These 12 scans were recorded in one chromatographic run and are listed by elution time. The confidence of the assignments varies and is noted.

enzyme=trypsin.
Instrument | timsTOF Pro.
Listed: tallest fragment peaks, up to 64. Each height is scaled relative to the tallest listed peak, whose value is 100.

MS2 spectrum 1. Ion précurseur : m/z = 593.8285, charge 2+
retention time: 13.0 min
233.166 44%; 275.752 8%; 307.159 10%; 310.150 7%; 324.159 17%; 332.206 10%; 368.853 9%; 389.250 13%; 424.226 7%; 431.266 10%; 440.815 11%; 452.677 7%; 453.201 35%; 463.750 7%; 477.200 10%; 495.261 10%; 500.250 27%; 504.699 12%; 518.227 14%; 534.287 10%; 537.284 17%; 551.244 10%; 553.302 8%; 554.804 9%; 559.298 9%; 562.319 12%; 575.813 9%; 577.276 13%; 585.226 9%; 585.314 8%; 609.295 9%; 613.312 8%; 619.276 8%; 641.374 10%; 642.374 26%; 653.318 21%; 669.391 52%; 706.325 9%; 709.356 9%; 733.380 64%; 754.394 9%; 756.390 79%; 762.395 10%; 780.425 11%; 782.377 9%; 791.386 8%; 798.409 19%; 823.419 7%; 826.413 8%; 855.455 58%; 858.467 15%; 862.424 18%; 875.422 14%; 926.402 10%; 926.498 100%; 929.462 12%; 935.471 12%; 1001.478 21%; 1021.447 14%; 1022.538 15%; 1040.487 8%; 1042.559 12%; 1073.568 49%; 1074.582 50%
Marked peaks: 233.166 = a2; 310.150 = internal-AHT; 424.226 = internal-HTGK; 431.266 = b4; 463.750 = y9 2+; 537.284 = y10 2+; 553.302 = y5-NH3; 585.314 = parent-NH3 2+; 641.374 = y6; 754.394 = b7; 756.390 = y7; 855.455 = y8; 926.498 = y9; 1022.538 = b10-H2O; 1073.568 = y10
Candidate peptides:
1. IFAVDAHTGKK - 0.99
Monoisotopic mass: 1185.6506 Da
Precursor neutral mass: 1185.642 Da

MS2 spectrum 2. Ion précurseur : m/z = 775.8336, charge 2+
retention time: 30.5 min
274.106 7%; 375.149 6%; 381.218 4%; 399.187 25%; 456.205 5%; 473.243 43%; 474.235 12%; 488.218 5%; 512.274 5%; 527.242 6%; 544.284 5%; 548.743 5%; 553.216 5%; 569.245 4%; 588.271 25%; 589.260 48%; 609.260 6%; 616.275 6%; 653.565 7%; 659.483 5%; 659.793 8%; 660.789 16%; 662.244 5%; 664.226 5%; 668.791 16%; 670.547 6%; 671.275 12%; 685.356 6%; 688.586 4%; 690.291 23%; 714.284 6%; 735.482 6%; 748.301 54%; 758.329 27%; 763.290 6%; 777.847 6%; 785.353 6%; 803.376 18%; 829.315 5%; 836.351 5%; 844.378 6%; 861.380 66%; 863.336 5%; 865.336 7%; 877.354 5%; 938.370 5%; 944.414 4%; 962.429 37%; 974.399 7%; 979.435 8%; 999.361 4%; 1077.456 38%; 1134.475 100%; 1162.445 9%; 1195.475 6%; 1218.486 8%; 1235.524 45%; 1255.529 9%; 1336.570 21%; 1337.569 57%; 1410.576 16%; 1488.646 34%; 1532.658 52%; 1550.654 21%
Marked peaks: 375.149 = internal-TTGD; 399.187 = b4-H2O; 456.205 = b5-H2O; 473.243 = y4; 588.271 = y5; 609.260 = y11-H2O 2+; 659.793 = y12-H2O 2+; 668.791 = y12 2+; 690.291 = b7; 748.301 = y6; 785.353 = b8-H2O; 803.376 = b8; 861.380 = y7; 944.414 = y8-H2O; 962.429 = y8; 1077.456 = y9; 1134.475 = y10; 1218.486 = y11-NH3; 1235.524 = y11; 1336.570 = y12
Candidate peptides:
1. DVTTGDTLC(+57.02)DPNSR - 0.99
Monoisotopic mass: 1549.6679 Da
Precursor neutral mass: 1549.653 Da

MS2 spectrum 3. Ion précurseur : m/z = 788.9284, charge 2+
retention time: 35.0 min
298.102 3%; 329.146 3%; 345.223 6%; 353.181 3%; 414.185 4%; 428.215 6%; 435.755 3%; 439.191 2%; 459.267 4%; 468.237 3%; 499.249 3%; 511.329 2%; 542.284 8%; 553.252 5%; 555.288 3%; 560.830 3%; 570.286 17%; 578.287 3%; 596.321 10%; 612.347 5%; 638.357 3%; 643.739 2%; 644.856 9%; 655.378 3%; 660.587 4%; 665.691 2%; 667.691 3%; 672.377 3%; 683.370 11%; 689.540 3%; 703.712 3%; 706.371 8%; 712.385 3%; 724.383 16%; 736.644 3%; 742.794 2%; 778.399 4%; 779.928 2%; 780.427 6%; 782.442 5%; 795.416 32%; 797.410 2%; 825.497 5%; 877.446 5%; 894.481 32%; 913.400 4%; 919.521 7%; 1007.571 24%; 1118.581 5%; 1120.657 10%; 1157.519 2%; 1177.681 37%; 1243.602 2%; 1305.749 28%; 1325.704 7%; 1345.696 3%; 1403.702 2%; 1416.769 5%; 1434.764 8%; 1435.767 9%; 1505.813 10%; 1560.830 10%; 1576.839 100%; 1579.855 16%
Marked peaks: 329.146 = internal-AEQ; 345.223 = y3; 428.215 = internal-EQGL; 439.191 = b5-H2O; 459.267 = y4; 553.252 = b6-NH3; 560.830 = y10 2+; 570.286 = b6; 596.321 = y5; 644.856 = y12-NH3 2+; 655.378 = a7; 683.370 = b7; 724.383 = y6; 778.399 = y7-NH3; 779.928 = parent-H2O 2+; 780.427 = parent-NH3 2+; 782.442 = b8; 795.416 = y7; 894.481 = y8; 1007.571 = y9; 1118.581 = b11; 1120.657 = y10; 1177.681 = y11; 1305.749 = y12; 1345.696 = b13; 1416.769 = y13-H2O; 1434.764 = y13; 1435.767 = y13 iso1; 1505.813 = y14
Candidate peptides:
1. AAEQGLIVAQHNLGR - 0.99
Monoisotopic mass: 1575.8481 Da
Precursor neutral mass: 1575.842 Da

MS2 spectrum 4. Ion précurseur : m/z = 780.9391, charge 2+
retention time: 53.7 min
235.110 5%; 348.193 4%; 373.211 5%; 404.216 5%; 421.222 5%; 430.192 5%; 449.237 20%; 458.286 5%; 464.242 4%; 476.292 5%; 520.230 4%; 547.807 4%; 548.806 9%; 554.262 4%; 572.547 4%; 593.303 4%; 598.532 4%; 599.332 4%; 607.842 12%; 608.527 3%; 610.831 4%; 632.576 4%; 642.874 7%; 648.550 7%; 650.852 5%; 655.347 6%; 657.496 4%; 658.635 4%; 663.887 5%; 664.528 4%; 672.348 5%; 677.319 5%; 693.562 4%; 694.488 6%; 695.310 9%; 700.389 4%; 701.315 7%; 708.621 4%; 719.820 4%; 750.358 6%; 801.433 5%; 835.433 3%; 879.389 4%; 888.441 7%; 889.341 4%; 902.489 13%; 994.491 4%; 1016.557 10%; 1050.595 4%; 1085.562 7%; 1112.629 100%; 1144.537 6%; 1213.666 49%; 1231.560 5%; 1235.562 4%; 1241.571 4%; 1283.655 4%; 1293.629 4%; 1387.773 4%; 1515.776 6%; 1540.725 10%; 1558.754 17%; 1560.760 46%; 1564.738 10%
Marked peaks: 235.110 = b2; 348.193 = b3; 449.237 = b4; 458.286 = y4; 547.807 = y10-H2O 2+; 663.887 = y12 2+; 700.389 = y6; 801.433 = y7; 902.489 = y8; 1085.562 = b10-H2O; 1112.629 = y10; 1213.666 = y11; 1283.655 = b12-H2O
Candidate peptides:
1. YAITPLTTNQPTIK - 0.90
Monoisotopic mass: 1559.8559 Da
Precursor neutral mass: 1559.864 Da

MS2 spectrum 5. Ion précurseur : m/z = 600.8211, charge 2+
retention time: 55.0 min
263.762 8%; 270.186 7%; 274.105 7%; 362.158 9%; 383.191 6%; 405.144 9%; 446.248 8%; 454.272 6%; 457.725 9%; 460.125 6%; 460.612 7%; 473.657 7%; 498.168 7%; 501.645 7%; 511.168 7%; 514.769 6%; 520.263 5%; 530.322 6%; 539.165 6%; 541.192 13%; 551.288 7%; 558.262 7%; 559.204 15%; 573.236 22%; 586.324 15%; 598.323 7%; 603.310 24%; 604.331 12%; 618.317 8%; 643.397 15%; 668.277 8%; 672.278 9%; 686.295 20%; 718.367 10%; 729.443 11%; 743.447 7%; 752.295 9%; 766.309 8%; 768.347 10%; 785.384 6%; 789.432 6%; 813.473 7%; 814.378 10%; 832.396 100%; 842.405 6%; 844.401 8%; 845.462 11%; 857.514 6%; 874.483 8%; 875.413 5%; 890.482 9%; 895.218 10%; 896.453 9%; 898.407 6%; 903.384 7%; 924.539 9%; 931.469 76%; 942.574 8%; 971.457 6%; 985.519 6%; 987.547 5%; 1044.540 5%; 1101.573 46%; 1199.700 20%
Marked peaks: 270.186 = b3; 457.725 = y8-NH3 2+; 551.288 = y10 2+; 598.323 = b6; 718.367 = y6; 814.378 = y7-H2O; 832.396 = y7; 931.469 = y8; 1044.540 = y9; 1101.573 = y10
Candidate peptides:
1. VGIVNDDDLLK - 0.99
Monoisotopic mass: 1199.6398 Da
Precursor neutral mass: 1199.628 Da

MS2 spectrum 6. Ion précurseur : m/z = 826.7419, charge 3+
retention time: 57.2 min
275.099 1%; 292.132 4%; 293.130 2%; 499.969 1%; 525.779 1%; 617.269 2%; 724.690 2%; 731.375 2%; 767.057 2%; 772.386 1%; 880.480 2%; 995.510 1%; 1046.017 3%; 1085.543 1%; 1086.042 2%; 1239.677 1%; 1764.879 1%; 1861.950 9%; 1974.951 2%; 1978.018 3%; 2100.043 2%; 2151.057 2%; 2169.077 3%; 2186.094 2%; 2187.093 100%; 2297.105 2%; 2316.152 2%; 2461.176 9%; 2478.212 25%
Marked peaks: 275.099 = b2-NH3; 292.132 = b2; 617.269 = b5; 880.480 = y8; 995.510 = y9; 1085.543 = y20-NH3 2+; 1086.042 = y20-NH3 2+ iso1; 1764.879 = y16; 1861.950 = y17; 2169.077 = y20-H2O; 2187.093 = y20
Candidate peptides:
1. YQPNNPSANRDLLDEGTLYVAK - 0.60
Precursor neutral mass: 2477.204 Da

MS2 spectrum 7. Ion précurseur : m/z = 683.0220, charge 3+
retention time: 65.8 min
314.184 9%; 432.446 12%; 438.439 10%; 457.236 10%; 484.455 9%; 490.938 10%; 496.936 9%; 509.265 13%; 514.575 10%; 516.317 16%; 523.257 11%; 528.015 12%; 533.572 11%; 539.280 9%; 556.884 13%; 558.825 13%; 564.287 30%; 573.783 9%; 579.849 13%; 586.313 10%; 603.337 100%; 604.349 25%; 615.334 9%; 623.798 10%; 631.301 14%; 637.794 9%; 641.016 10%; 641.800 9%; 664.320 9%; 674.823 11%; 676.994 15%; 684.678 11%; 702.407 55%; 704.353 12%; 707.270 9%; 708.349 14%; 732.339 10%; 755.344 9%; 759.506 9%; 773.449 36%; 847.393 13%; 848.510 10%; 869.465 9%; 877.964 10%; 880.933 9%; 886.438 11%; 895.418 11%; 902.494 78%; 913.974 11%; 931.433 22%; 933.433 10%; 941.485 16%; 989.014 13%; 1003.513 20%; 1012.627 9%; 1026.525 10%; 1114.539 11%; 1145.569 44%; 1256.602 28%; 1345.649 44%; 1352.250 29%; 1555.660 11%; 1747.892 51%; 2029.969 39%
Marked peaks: 516.317 = y5; 558.825 = y11 2+; 564.287 = b11-H2O 2+; 586.313 = y6-NH3; 603.337 = y6; 664.320 = b13-H2O 2+; 702.407 = y7; 773.449 = y8; 902.494 = y9; 931.433 = b9; 1026.525 = b10-H2O; 1145.569 = b11; 1256.602 = b12-H2O; 1345.649 = b13; 1747.892 = y17
Candidate peptides:
1. ADIDSKTEALTEAVSGLAQK - 0.90
Monoisotopic mass: 2046.0481 Da
Precursor neutral mass: 2046.044 Da

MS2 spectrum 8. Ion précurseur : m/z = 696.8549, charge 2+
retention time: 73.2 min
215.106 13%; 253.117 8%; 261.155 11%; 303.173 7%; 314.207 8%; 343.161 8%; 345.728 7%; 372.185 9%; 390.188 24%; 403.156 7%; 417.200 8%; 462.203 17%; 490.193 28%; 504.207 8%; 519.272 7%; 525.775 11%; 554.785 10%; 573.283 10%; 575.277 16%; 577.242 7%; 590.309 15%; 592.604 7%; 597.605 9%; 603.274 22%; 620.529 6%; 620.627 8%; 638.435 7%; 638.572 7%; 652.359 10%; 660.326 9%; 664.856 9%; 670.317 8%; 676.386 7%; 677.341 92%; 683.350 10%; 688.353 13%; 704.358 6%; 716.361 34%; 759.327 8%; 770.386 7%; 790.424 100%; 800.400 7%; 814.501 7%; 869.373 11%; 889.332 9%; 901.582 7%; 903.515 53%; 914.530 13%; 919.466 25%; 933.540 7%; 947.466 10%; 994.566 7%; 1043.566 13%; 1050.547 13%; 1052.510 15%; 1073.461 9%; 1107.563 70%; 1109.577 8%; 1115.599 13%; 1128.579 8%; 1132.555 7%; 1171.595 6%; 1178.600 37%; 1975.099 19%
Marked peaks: 261.155 = y2; 314.207 = internal-IIS; 343.161 = b4; 372.185 = y3-H2O; 490.193 = b5; 525.775 = y9 2+; 573.283 = y5-NH3; 590.309 = y5; 603.274 = b6; 652.359 = b7-CH4SO; 664.856 = parent-CH4SO 2+; 677.341 = y6; 716.361 = b7; 790.424 = y7; 903.515 = y8; 1043.566 = y10-CH4SO; 1050.547 = y9; 1107.563 = y10; 1132.555 = b11; 1178.600 = y11
Candidate peptides:
1. DVAGM(+15.99)IISSIENK - 0.99
Monoisotopic mass: 1391.6966 Da
Precursor neutral mass: 1391.695 Da

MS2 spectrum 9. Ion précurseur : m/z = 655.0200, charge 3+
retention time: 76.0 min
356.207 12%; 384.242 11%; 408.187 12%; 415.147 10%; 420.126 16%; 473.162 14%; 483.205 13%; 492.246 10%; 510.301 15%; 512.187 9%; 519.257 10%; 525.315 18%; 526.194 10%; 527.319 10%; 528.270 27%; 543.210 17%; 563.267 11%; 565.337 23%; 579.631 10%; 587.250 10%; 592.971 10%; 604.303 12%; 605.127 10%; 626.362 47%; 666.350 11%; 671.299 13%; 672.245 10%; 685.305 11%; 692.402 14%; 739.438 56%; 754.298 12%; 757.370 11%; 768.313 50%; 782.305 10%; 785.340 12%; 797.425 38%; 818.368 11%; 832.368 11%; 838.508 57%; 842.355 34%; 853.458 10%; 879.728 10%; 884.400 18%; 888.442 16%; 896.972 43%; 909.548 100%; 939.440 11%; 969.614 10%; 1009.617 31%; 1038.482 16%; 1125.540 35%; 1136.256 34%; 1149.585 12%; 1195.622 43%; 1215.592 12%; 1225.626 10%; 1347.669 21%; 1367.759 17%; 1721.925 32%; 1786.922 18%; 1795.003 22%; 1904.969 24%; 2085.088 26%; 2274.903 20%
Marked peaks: 525.315 = y5; 626.362 = y6; 739.438 = y7; 797.425 = y16 2+; 838.508 = y8; 842.355 = b9; 896.972 = y18 2+; 909.548 = y9; 1125.540 = b12; 1721.925 = y17
Candidate peptides:
1. AVAQGGNDELVAVITAAVHK - 0.90
Monoisotopic mass: 1962.0534 Da
Precursor neutral mass: 1962.038 Da

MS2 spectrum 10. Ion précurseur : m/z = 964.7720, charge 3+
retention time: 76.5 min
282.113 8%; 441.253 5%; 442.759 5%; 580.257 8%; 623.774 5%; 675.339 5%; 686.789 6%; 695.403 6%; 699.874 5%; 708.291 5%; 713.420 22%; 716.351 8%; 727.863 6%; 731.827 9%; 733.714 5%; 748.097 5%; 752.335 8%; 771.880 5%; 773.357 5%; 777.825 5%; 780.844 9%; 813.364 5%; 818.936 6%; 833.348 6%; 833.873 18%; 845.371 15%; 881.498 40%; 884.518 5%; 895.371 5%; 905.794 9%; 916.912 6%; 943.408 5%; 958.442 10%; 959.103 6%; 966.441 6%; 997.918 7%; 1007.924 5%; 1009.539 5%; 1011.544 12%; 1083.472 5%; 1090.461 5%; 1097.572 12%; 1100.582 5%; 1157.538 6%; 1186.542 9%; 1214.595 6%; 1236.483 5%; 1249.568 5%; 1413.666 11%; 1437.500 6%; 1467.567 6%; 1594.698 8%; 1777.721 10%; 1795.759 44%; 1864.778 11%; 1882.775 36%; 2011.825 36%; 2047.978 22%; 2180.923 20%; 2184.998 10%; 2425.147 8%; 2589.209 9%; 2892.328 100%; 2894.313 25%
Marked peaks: 441.253 = y8 2+; 580.257 = b5; 695.403 = y6-H2O; 713.420 = y6; 731.827 = b12 2+; 845.371 = b7; 881.498 = y8; 959.103 = parent-NH3 3+; 1090.461 = b19 2+; 1097.572 = y10; 1186.542 = b10; 1413.666 = y13-NH3; 1777.721 = b15-H2O; 1795.759 = b15; 1864.778 = b16-H2O; 1882.775 = b16; 2011.825 = b17; 2047.978 = y18; 2184.998 = y19; 2589.209 = y22; 2892.328 = parent
Candidate peptides:
1. DSTYIQHPPFFEGM(+15.99)ESEPAPLQDIK - 0.90
Monoisotopic mass: 2891.3324 Da
Precursor neutral mass: 2891.294 Da

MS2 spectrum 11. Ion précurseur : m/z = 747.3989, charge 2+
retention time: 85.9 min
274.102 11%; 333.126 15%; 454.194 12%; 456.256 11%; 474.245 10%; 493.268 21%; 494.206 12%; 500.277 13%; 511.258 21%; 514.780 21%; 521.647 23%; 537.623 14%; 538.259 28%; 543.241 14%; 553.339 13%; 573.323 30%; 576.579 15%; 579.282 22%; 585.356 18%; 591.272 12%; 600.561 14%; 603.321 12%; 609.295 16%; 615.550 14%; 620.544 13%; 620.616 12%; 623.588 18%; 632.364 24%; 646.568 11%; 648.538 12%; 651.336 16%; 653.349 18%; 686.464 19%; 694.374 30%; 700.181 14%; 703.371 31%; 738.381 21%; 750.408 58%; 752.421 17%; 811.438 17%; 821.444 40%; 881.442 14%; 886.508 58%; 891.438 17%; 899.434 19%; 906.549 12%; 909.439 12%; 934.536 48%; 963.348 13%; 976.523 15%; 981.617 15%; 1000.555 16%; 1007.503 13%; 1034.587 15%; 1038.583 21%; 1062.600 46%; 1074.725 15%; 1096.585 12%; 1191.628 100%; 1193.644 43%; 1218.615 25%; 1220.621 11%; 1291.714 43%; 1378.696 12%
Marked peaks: 500.277 = b5; 543.241 = y5-NH3; 653.349 = y12-H2O 2+; 738.381 = parent-H2O 2+; 750.408 = b7; 821.444 = b8; 881.442 = y8; 934.536 = b9; 976.523 = y9-H2O; 1034.587 = a10; 1062.600 = b10; 1191.628 = b11
Candidate peptides:
1. GLLDTIHALQEVNA - 0.99
Monoisotopic mass: 1492.7886 Da
Precursor neutral mass: 1492.783 Da

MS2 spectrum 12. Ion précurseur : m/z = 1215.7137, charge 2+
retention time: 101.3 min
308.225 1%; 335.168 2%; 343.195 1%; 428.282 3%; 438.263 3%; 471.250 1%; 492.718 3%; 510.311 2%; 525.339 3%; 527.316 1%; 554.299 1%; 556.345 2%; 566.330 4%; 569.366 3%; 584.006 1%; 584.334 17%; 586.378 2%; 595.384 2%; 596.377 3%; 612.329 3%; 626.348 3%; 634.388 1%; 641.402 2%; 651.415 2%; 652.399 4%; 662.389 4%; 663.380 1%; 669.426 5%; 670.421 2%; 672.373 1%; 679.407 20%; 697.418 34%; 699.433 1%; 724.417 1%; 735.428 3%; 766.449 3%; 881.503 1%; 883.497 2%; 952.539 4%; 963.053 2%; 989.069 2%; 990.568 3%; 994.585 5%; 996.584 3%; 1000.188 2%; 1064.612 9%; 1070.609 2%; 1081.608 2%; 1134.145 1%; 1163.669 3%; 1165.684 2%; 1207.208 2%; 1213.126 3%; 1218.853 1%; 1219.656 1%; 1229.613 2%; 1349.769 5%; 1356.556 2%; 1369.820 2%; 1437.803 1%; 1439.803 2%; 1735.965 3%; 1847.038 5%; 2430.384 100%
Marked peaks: 343.195 = b3; 438.263 = b4-H2O; 527.316 = b5; 566.330 = b6-H2O; 584.334 = b6; 669.426 = a7; 679.407 = b7-H2O; 697.418 = b7; 766.449 = y14-H2O 2+; 881.503 = b9; 952.539 = y18 2+; 994.585 = b10; 1064.612 = y9; 1081.608 = b11; 1163.669 = y10; 1349.769 = y12; 1847.038 = y17; 2430.384 = parent
Candidate peptides:
1. LQTLAGLPSISSVVPVTFNLVFK - 0.90
Monoisotopic mass: 2429.3934 Da
Precursor neutral mass: 2429.413 Da